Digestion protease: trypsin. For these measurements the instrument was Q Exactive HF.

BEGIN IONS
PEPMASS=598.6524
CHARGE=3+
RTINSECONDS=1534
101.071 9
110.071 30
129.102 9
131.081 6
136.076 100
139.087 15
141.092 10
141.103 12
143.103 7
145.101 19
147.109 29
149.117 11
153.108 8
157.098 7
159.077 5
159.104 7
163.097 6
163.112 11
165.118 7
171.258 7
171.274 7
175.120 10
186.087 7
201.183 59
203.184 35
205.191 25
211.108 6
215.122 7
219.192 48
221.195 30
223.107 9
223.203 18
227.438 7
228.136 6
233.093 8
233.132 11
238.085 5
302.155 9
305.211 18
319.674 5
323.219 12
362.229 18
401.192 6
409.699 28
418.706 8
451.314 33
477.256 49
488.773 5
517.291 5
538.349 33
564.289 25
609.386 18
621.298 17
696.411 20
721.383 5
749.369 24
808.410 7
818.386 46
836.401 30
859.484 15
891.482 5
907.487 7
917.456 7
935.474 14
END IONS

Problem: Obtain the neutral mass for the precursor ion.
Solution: 1792.935 Da, calculated as (m/z − 1.00728) × 3.

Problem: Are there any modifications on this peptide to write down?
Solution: Yes, it carries an iTRAQ 8-plex tag on the N-terminus, deamidation on N2 and an iTRAQ 8-plex tag on K12.

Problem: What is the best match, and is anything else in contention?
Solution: [iTRAQ8plex]-GN[Deamidated]SGQSVYSASK[iTRAQ8plex]
ID confidence: 0.99
Alternative assignments: nothing close

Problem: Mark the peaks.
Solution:
m/z 101.071: Q immonium
m/z 136.076: Y immonium
m/z 305.211: whole tag
m/z 362.229: b1+
m/z 451.314: y1+
m/z 477.256: b2+
m/z 538.349: y2+
m/z 564.289: b3+
m/z 609.386: y3+
m/z 696.411: y4+
m/z 749.369: b5+
m/z 808.410: a6+
m/z 818.386: b6-H2O+
m/z 836.401: b6+
m/z 859.484: y5+
m/z 917.456: b7-H2O+
m/z 935.474: b7+

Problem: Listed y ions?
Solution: y1, y2, y3, y4 and y5.

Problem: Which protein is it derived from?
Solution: 3-oxoacyl-[acyl-carrier-protein] reductase (A0A8C2NWP4), residues 269 to 280 (not unique: other genes encoding it, 2).

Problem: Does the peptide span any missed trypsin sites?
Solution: Missed cleavages: none.